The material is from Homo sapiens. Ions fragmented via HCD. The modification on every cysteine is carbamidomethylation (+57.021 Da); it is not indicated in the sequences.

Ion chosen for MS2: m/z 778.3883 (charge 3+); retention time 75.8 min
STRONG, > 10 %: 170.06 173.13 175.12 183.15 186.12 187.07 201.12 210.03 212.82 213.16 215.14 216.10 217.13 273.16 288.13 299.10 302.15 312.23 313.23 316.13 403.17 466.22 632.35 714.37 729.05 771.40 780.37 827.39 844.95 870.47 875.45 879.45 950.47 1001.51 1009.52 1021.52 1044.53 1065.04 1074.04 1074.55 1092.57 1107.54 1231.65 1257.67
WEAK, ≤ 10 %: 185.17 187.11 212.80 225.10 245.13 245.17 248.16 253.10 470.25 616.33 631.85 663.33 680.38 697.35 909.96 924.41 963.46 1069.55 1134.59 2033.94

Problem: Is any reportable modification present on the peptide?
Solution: No, none.

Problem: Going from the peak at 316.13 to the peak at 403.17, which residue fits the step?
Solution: It works out to 87.04, which fits serine (S) (residue mass 87.03).

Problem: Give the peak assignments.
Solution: 248.16 y(2) +TK, 780.37 y(6), 879.45 y(7) +V, 950.47 y(8) +A, 1021.52 y(9) +A, 1134.59 y(10) +I, 1231.65 y(11) +P, 616.33 y(11)++, 680.38 y(12)++ +K, 844.95 y(16)++, 1009.52 y(19)++ +SLE, 1074.04 y(20)++ +E, 316.13 b(2) +WE, 403.17 b(3) +S, 1065.04 y(20)-H2O++, 288.13 a(2), 273.16 int(SGK), 1074.55 y(20)++ isotope

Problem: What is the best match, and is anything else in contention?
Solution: WESLENASGKPIAAVMNTWTK
P(correct): 99%

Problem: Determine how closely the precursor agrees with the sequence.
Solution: The deviation from the calculated m/z of 778.3913 is -3.9 ppm.

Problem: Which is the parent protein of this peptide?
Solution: Puromycin-sensitive aminopeptidase (NPEPPS, P55786), residues 479 to 499.